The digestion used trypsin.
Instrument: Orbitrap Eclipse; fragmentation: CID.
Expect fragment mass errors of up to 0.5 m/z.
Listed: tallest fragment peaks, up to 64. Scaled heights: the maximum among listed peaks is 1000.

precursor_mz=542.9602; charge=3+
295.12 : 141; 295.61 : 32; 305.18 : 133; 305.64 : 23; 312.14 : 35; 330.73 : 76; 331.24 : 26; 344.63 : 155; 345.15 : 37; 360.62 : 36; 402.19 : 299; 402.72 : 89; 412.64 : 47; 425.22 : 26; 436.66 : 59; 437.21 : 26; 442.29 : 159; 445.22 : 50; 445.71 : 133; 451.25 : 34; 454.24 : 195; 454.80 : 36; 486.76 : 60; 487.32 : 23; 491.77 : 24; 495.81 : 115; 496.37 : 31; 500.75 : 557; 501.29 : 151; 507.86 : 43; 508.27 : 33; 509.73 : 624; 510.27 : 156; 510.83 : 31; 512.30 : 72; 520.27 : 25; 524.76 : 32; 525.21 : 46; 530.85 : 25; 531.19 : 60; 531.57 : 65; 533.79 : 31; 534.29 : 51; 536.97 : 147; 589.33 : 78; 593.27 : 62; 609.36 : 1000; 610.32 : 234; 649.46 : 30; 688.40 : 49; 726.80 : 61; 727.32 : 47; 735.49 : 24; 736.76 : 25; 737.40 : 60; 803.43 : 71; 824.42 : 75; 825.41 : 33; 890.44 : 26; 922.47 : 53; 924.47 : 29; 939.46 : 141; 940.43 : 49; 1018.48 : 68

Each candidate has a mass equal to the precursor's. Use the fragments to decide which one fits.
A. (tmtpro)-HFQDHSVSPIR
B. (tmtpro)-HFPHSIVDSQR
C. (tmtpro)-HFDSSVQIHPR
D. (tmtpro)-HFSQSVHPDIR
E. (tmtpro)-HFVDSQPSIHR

E; (tmtpro)-HFVDSQPSIHR. Ion matches (b and y): 5 for A, 8 for B, 6 for C, 10 for D and 22 for E.

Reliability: almost certain, 99%
Matched peaks:
295.12 y2-NH3 or b2++
305.18 y5++
312.14 y2
344.63 b3++
402.19 b4++
425.22 y3
442.29 b1
445.71 b5++
500.75 b6-H2O++
509.73 b6++
512.30 y4
536.97 parent-H2O+++
589.33 b2
609.36 y5
610.32 y5 iso1
688.40 b3
737.40 y6
803.43 b4
824.42 y7
825.41 y7 iso1
890.44 b5
939.46 y8
940.43 y8 iso1
1018.48 b6